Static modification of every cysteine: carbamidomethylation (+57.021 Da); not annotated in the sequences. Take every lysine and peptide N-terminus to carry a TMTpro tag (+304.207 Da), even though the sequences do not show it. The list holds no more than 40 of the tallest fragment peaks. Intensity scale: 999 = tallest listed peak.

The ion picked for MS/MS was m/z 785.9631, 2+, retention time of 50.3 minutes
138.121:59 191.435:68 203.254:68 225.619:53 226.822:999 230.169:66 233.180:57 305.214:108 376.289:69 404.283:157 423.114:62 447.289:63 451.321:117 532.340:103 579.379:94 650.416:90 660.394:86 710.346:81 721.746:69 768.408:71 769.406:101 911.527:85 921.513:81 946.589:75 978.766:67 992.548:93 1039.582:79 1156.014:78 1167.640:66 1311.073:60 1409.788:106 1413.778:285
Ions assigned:
451.321	y1 +K
579.379	y2 +Q
650.416	y3 +A
911.527	y5 +FN
1039.582	y6 +Q
1167.640	y7 +Q
404.283	b1 +V
532.340	b2 +Q
660.394	b3 +Q
921.513	b5 +FN
992.548	b6 +A
376.289	a1
305.214	whole tag
Best match: VQQFNAQK (almost certain)
PTMs: only the fixed ones; Precursor mass error: -0.5 ppm; Cleavages seen: 6 of 7; Residues the ladder does not order: F4-N5

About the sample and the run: Proteins were digested with trypsin. The instrument used was Orbitrap Fusion Lumos.